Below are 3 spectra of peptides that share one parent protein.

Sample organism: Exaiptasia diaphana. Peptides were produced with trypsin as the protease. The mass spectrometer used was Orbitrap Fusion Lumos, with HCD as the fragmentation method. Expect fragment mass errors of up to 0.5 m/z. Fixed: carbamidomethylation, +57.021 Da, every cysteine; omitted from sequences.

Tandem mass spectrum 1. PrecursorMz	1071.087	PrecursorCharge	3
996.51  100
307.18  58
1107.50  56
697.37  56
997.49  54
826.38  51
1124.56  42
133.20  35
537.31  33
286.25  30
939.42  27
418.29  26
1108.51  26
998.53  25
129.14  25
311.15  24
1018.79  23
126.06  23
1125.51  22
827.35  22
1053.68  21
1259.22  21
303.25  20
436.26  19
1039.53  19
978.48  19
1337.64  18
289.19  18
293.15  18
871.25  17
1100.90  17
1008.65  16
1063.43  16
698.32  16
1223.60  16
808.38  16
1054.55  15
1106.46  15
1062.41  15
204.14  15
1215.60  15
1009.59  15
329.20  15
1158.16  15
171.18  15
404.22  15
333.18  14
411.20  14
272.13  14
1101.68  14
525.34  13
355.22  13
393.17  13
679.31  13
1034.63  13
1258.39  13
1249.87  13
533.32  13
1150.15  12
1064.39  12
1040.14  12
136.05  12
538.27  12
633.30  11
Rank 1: LGDCSYSNNGQCDCKDNVQGLECTECK
Reliability: confident
Alternatives: none close
Annotation:
ion	m/z
y1-H2O	129.14
imm Y	136.05
b2	171.18
b3	286.25
y2-H2O	289.19
y2	307.18
y3-H2O or a4	418.29
y3	436.26
b5	533.32
y4	537.31
y4 iso1	538.27
y5	697.37
y5 iso1	698.32
y6-H2O	808.38
y6	826.38
y6 iso1	827.35
y14²⁺ or b15-H2O²⁺	871.25
y7	939.42
y8-H2O	978.48
y8	996.51
y8 iso1	997.49
y16²⁺	1008.65
y18²⁺	1100.90
y9-NH3	1107.50
y9	1124.56
y9 iso1	1125.51
y19²⁺	1158.16
y10	1223.60
b22²⁺ or y21²⁺	1258.39
y11	1337.64

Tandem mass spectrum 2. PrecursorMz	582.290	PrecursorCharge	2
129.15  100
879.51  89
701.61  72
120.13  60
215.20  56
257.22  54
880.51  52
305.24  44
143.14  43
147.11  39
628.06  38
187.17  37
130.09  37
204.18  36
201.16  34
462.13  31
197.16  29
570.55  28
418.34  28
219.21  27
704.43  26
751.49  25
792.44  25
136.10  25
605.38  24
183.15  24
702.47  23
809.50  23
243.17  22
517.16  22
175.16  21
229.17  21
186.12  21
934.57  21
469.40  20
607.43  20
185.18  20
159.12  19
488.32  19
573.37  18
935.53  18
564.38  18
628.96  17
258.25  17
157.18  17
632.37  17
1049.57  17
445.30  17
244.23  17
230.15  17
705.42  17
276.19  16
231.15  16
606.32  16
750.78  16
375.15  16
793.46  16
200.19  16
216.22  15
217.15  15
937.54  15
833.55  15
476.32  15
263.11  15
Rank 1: GGGISCDVITGK
Reliability: confident
Alternatives: none close
Annotation:
ion	m/z
y1-H2O	129.15
y1	147.11
y2-H2O	186.12
y2-NH3	187.17
y2	204.18
a4	257.22
y3	305.24
y4	418.34
p-H2O²⁺	573.37
y6	632.37
y7	792.44
y7 iso1	793.46
y8	879.51
y8 iso1	880.51
y10	1049.57

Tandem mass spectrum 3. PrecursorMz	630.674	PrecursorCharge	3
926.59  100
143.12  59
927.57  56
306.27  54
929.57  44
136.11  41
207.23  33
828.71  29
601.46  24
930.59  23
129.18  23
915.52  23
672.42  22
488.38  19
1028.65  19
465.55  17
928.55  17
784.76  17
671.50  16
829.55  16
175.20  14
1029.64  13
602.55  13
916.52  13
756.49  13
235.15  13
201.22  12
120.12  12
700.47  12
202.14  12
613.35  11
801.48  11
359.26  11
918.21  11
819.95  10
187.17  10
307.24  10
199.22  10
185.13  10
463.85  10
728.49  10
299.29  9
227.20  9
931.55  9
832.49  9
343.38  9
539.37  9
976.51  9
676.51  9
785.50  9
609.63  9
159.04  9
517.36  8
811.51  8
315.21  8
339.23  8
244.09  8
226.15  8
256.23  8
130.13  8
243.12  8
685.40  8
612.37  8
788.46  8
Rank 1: AYSNIANKLNEALEIAR
Reliability: confident
Alternatives: none close
Annotation:
ion	m/z
imm Y	136.11
y1	175.20
a2	207.23
b2	235.15
y3	359.26
y4	488.38
y5	601.46
y12²⁺	671.50
y6	672.42
y7	801.48
y15²⁺	828.71
y8	915.52
y8 iso1	916.52
y9	1028.65
y9 iso1	1029.64

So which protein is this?
Laminin subunit alpha-1 (A0A913YU16).